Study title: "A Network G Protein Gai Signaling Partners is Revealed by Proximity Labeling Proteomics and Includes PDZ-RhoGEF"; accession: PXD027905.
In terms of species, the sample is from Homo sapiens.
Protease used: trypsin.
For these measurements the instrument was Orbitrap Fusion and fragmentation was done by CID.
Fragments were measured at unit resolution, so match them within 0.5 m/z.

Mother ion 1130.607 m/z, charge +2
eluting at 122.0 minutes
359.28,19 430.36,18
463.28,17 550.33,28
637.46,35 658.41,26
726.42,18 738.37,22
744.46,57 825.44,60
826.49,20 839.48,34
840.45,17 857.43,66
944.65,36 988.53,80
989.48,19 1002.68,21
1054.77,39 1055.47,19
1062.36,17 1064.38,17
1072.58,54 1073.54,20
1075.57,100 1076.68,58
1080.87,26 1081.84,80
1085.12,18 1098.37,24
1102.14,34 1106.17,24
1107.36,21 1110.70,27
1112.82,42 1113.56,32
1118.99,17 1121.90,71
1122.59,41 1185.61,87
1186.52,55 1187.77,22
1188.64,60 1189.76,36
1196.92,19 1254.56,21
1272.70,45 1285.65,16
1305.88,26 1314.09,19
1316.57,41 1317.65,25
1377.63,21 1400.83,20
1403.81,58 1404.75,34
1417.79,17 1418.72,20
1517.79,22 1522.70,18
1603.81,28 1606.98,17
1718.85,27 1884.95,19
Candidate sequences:
* [TMT6plex]-EALNSLSQLSYSTSSSK[TMT6plex] [high]
Mods: a TMT 6/10/11-plex tag on the N-terminus and a TMT 6/10/11-plex tag on K17; Elemental formula: C91[13C]8H164N22[15N]2O35; Intensity explained: 65%; Backbone bonds with an ion: 14 of 16; Protein: Ankycorbin (RAI14, Q9P0K7); Location: 896-912; Species: Homo sapiens; Stretches of unproven order: E1-A2, L3-N4
Fragment ions:
359.28,19 [b1 or y1-NH3] 430.36,18 [b2]
463.28,17 [y2] 550.33,28 [y3]
637.46,35 [y4] 658.41,26 [none]
726.42,18 [b5-H2O] 738.37,22 [y5]
744.46,57 [b5] 825.44,60 [y6]
826.49,20 [y6 isotope] 839.48,34 [b6-H2O]
840.45,17 [none] 857.43,66 [b6]
944.65,36 [b7] 988.53,80 [y7]
989.48,19 [y7 isotope] 1002.68,21 [none]
1054.77,39 [none] 1055.47,19 [b8-NH3]
1062.36,17 [none] 1064.38,17 [none]
1072.58,54 [b8] 1073.54,20 [b8 isotope]
1075.57,100 [y8] 1076.68,58 [y8 isotope]
1080.87,26 [none] 1081.84,80 [none]
1085.12,18 [none] 1098.37,24 [none]
1102.14,34 [none] 1106.17,24 [none]
1107.36,21 [none] 1110.70,27 [none]
1112.82,42 [none] 1113.56,32 [none]
1118.99,17 [none] 1121.90,71 [precursor-H2O 2+]
1122.59,41 [none] 1185.61,87 [b9]
1186.52,55 [b9 isotope] 1187.77,22 [none]
1188.64,60 [y9] 1189.76,36 [y9 isotope]
1196.92,19 [none] 1254.56,21 [none]
1272.70,45 [b10] 1285.65,16 [none]
1305.88,26 [none] 1314.09,19 [none]
1316.57,41 [y10] 1317.65,25 [y10 isotope]
1377.63,21 [none] 1400.83,20 [none]
1403.81,58 [y11] 1404.75,34 [y11 isotope]
1417.79,17 [b11-H2O] 1418.72,20 [b11-NH3]
1517.79,22 [none] 1522.70,18 [b12]
1603.81,28 [y13] 1606.98,17 [none]
1718.85,27 [none] 1884.95,19 [b16]